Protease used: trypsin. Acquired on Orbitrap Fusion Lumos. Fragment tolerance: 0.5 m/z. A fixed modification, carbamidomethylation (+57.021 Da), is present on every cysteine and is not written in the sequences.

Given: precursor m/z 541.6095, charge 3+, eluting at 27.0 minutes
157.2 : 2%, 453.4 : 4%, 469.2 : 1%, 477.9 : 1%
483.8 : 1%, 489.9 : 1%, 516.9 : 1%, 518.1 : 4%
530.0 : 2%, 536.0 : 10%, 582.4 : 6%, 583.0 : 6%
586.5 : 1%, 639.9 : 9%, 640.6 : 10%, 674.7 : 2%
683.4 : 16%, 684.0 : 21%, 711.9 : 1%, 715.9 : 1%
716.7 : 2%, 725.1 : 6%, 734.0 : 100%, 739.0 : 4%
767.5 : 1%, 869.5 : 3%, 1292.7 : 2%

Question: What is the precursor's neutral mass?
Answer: With 1.00728 as the proton mass, (m/z − 1.00728) × 3 = 1621.807 Da.

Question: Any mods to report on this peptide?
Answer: No, none.

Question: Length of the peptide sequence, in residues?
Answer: It has 14 residues.

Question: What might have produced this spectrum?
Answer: GVTSDEEYRGQLLR
Match probability: 99%

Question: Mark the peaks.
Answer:
ion	m/z
y7²⁺	453.4
y8²⁺	518.1
precursor-H2O³⁺	536.0
y9²⁺	582.4
y5	586.5
y10²⁺	639.9
y11²⁺	683.4
y12²⁺	734.0

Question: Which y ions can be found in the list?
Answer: y5, y7, y8, y9, y10, y11 and y12.

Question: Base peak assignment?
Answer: Assignment for m/z 734.0: y12²⁺, i.e. the last 12 residues (TSDEEYRGQLLR), charge 2+.

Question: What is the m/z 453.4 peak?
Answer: Ion: y7²⁺. m/z: 453.4. Corresponds to the last 7 residues (YRGQLLR), charge 2+.